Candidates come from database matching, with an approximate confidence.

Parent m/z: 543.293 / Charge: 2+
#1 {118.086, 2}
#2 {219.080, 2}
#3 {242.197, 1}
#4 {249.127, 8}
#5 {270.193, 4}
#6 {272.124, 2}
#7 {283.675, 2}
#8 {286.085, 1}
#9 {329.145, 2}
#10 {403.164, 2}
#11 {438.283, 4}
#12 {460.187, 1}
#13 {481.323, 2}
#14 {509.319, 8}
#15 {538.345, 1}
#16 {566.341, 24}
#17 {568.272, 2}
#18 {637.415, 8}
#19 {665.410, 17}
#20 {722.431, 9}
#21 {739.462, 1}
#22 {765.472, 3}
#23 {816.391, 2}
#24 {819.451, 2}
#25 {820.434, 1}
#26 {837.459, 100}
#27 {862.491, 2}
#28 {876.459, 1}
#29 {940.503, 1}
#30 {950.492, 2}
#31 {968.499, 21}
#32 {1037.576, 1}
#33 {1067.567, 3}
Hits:
1. RLPAAGVGDMV 99%
Elemental formula: C46H80N14O14S
Matched intensity: 93%
Backbone bonds with an ion: 8 of 10
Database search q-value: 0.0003
Protein match: Large ribosomal subunit protein uL14 (RPL23, P62829)
Species: Homo sapiens
Neutral mass: 1084.571 Da
Peak annotations: y1 (118.086) | a2 (242.197) | y2 (249.127) | b2 (270.193) | internal VGD (272.124) | b6++ (283.675) | internal GVGD (329.145) | y4-H2O (403.164) | b4 (438.283) | a5 (481.323) | b5 (509.319) | a6 (538.345) | b6 (566.341) | a7 (637.415) | b7 (665.410) | b8 (722.431) | y9 (816.391) | b9-H2O (819.451) | b9-NH3 (820.434) | b9 (837.459) | a10 (940.503) | b10-H2O (950.492) | b10 (968.499)

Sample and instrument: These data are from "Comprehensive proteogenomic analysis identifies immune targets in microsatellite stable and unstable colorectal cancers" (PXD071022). Species of origin: Homo sapiens. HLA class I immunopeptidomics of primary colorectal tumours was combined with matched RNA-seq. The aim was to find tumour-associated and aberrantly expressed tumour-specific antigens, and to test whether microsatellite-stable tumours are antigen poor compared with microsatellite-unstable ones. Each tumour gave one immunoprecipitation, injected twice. Conditions of this sample: material: primary tumor tissue (rectum); clinical group: rectum adenocarcinoma; extract: HLA class I peptides (W6/32 immunoprecipitation). The peptides under study were measured in the absence of a protease digestion step. The measurements were made on Orbitrap Ascend.